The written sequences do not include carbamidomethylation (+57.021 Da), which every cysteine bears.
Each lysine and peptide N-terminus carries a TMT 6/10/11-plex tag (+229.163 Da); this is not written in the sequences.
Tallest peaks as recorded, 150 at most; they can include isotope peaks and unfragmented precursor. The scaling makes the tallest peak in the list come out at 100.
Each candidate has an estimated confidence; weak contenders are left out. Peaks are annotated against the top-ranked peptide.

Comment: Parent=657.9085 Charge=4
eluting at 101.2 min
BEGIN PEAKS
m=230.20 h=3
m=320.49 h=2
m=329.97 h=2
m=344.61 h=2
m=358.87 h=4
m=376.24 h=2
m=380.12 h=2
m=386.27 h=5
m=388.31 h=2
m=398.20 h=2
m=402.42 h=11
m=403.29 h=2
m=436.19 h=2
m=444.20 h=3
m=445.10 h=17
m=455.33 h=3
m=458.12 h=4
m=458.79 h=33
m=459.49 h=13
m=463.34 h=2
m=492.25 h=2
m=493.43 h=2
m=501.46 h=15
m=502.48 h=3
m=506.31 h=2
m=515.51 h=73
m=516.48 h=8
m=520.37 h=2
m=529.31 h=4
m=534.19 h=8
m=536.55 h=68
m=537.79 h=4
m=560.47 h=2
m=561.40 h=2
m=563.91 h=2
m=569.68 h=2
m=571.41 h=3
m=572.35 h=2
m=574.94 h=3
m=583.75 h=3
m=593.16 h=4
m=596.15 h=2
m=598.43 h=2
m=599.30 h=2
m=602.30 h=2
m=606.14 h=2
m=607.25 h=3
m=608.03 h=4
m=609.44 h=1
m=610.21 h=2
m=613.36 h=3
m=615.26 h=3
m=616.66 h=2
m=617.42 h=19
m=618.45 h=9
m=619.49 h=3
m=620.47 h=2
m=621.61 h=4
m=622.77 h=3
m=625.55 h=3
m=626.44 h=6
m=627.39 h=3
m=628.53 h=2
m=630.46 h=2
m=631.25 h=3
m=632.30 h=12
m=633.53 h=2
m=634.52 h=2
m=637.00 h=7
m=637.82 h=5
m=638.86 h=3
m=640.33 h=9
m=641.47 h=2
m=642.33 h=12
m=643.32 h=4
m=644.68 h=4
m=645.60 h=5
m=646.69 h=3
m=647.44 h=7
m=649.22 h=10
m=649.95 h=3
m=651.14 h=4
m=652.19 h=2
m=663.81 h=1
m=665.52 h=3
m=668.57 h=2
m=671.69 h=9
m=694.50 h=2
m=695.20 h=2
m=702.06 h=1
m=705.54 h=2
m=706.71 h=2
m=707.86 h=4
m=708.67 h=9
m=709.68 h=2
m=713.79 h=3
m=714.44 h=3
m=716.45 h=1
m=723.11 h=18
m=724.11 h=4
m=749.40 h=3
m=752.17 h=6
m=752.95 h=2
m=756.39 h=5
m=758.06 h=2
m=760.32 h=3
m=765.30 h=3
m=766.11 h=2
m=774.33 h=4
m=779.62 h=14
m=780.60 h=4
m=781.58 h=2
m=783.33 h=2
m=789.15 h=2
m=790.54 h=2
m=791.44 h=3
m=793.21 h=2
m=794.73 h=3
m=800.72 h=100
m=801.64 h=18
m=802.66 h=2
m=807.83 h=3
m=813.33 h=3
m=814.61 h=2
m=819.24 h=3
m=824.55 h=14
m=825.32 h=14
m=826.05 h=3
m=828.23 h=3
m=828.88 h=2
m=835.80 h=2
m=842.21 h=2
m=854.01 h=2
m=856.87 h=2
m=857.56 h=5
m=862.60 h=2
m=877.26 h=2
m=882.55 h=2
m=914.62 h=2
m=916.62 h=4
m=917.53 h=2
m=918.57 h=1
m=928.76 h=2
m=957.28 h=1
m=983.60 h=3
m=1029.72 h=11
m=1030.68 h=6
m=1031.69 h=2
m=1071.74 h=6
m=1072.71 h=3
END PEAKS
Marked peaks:
* 800.72 = y12^2
* 515.51 = b5^2
* 536.55 = y6^2
* 458.79 = b4^2
* 617.42 = y4
* 723.11 = b10^2 or b15^3
* 779.62 = b11^2
* 642.33 = b8-18^2 or b8-17^2
* 1029.72 = b5
* 402.42 = b3^2
* 618.45 = y4 13C
* 708.67 = y10^2
* 671.69 = b13^3
* 534.19 = y12^3
* 1030.68 = b5 13C
* 1071.74 = y6
* 916.62 = b4
* 1072.71 = y6 13C
* 917.53 = b4 13C
Best candidate: KESLIPSSSGIPKPGSK 0.99
Modifications: only the fixed ones | Calculated mass: 2627.6033 Da | Explained intensity: 48% | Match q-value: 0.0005 | Taxon: Homo sapiens | Measured neutral mass: 2627.605 Da

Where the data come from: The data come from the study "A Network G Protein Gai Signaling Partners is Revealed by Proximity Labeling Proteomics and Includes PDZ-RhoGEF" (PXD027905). The biological source of the sample is Homo sapiens. The proteins underwent trypsin digestion. MS/MS on Orbitrap Fusion, fragmentation by CID. Fragment masses are of low resolution, good to about 0.5 m/z.